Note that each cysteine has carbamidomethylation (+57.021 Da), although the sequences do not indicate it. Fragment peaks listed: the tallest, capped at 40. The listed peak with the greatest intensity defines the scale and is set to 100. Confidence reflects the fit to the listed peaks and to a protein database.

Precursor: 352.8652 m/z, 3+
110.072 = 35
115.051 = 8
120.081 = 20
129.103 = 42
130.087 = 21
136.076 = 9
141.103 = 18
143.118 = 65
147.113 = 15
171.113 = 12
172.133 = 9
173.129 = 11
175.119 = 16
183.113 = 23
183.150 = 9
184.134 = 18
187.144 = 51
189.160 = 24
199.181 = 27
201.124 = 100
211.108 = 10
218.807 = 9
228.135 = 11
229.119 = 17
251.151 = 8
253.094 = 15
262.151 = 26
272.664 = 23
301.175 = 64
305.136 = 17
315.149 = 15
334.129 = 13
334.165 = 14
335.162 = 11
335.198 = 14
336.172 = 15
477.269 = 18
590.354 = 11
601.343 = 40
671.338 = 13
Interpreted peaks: a2 201.124 | y6 2+ 301.175 | y6 601.343 | y5 2+ 272.664 | b2 229.119 | y1 175.119 | b2-H2O 211.108
Call: DILNGGPSKR, favoured, 65%
Precursor neutral mass: 1055.574 Da

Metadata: Organism: Homo sapiens. Sample details: strain: U2OS; material: cells; treatment: MG132 (proteasome inhibitor); dose: 10 µM; time: 4 h; medium: DMEM with 10% fetal bovine serum; extract: diGly (K-ε-GG) antibody enrichment; fraction: pool P2. Proteins were proteolysed with trypsin. Data were collected with HCD fragmentation on Q Exactive.